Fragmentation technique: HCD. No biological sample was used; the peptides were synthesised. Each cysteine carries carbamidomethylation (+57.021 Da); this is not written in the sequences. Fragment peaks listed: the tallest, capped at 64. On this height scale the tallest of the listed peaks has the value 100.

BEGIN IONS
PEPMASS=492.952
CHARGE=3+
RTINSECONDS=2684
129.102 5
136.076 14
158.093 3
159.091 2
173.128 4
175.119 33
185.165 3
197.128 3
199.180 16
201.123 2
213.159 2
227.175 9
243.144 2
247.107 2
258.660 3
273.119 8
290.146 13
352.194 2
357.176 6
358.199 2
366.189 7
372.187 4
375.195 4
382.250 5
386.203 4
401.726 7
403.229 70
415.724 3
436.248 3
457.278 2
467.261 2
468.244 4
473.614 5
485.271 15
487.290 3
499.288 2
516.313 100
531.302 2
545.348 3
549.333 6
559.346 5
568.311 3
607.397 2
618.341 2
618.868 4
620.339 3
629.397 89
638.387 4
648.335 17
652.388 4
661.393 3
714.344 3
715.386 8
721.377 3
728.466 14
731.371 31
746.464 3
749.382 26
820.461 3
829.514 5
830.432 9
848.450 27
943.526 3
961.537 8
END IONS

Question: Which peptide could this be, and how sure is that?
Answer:
- KNELYTVLLIDR: almost certain, 99%

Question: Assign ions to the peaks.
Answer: Y immonium = 136.076, y1-NH3 = 158.093, int(TV-CO) = 173.128, y1 = 175.119, int(VL-CO) = 185.165, int(LL-CO) = 199.180, int(TV) = 201.123, int(VL) = 213.159, int(LL) = 227.175, b2 = 243.144, y4 2+ = 258.660, y2-NH3 = 273.119, y2 = 290.146, int(NEL) = 357.176, b6-H2O 2+ = 366.189, b3 = 372.187, b6 2+ = 375.195, y3-NH3 = 386.203, y3 = 403.229, b7-H2O 2+ = 415.724, a4 = 457.278, b4-H2O = 467.261, b4-NH3 = 468.244, b4 = 485.271, y4-NH3 = 499.288, y4 = 516.313, a5 = 620.339, y5 = 629.397, b5 = 648.335, y6 = 728.466, b6-H2O = 731.371, b6 = 749.382, a7 = 820.461, y7 = 829.514, b7-H2O = 830.432, b7 = 848.450, b8-H2O = 943.526, b8 = 961.537